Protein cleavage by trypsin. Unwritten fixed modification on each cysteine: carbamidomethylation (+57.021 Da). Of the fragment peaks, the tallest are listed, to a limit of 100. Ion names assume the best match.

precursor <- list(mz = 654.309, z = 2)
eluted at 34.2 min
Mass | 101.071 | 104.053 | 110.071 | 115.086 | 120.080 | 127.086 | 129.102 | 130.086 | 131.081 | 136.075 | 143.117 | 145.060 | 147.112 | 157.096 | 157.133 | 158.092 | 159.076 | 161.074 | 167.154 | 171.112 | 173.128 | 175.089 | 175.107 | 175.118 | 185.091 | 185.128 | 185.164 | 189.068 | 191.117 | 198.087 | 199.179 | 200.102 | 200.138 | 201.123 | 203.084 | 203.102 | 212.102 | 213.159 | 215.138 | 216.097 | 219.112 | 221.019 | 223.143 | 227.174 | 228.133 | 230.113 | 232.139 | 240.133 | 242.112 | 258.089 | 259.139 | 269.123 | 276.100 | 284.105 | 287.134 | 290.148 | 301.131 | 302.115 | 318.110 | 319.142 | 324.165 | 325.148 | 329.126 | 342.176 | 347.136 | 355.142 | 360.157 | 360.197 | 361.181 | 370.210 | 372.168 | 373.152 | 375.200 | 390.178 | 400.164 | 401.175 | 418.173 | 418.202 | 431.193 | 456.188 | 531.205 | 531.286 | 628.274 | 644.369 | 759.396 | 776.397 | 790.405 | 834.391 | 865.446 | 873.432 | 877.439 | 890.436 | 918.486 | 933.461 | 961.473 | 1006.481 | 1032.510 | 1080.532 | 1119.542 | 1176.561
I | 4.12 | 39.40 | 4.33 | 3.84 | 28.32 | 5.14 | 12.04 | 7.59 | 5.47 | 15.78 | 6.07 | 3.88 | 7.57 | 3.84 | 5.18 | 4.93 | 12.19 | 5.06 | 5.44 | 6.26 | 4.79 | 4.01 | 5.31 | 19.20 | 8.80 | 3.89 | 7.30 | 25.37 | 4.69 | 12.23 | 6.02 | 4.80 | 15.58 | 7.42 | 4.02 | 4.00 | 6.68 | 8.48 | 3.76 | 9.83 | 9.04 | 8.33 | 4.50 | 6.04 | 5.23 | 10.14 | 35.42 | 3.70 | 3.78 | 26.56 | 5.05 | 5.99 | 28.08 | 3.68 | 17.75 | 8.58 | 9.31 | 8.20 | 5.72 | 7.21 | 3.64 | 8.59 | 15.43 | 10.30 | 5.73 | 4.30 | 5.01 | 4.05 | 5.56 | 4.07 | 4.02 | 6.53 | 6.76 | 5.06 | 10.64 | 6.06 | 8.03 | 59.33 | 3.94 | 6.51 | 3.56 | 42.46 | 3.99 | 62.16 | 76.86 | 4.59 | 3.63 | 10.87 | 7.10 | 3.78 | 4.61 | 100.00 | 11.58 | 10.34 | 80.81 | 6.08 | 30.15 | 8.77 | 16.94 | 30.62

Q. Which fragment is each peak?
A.
ion	m/z
y1 +R	175.118
y2 +G	232.139
y3 +E	361.181
y4 +G	418.202
y5 +I	531.286
y6 +L	644.369
y7 +D	759.396
y8 +M	890.436
y9 +A	961.473
y10 +A	1032.510
b3 +M(ox)GA	276.100
b4 +A	347.136
b5 +A	418.173
y1-NH3	158.092
y4-NH3	401.175
b3-CH4SO	212.102
b3-H2O	258.089
b4-H2O	329.126
b5-H2O	400.164
b6-H2O	531.205
a4	319.142
a5	390.178
internal IG-CO	143.117
internal IG	171.112
internal AM-CO	175.089
internal LI-CO	199.179
internal GAA	200.102
internal AM	203.084
internal LI	227.174
internal AMD	318.110
internal MDL	360.157
internal AMDL	431.193
imm M	104.053

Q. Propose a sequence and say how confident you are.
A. M(ox)GAAAMDLIGEGR
How sure: 0.99
Runners-up: n/a

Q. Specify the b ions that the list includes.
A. b3, b4 and b5.

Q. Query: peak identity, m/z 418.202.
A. For m/z 418.202, the assignment is y4: the last 4 residues (GEGR), charge 1+.